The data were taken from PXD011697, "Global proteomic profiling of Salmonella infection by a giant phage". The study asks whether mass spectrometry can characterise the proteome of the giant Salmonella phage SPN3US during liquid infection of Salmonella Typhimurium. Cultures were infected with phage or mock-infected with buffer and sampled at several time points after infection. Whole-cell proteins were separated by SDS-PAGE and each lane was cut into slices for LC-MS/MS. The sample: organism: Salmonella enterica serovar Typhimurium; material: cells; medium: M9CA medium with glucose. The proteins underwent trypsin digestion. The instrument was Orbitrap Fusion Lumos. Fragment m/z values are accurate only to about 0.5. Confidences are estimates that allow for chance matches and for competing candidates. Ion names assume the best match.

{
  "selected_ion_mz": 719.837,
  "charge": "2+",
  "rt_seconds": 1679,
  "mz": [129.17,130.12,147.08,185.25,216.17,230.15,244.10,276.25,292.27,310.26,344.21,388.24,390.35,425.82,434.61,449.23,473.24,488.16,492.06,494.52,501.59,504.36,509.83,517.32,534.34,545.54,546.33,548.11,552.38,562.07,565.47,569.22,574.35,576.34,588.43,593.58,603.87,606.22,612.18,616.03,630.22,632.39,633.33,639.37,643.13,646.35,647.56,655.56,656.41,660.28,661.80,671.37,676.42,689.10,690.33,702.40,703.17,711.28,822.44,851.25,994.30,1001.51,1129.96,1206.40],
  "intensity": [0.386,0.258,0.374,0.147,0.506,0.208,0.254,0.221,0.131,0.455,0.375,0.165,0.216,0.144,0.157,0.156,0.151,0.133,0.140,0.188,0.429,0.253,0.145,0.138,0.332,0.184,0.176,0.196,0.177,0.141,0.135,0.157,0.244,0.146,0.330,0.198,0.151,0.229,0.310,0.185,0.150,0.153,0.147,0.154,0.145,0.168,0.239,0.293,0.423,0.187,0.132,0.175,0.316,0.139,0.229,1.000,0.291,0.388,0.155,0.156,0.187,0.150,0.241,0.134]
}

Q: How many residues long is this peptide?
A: 12 residues long.

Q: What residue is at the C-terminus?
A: K (lysine).

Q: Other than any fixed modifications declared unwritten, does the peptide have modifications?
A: No, none.

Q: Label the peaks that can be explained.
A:
y1-18 129.17
y1 147.08
b2 216.17
y2-18 292.27
y2 310.26
b3 344.21
y4-18 534.34
y4 552.38
b10^2+ 565.47
y10^2+ 612.18
y11^2+ 676.42
precursor-18^2+ 711.28
y6 822.44
b9 1001.51

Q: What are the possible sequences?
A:
1) SQQTGDRNNQYK	high, 99%

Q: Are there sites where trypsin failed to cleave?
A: 1 in total, after R7.

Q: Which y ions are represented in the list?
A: y1, y2, y4, y6, y10 and y11.

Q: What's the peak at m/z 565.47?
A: m/z 565.47 is labelled b10^2+, which refers to the first 10 residues (SQQTGDRNNQ), charge 2+.

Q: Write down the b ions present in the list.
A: b2, b3, b9 and b10.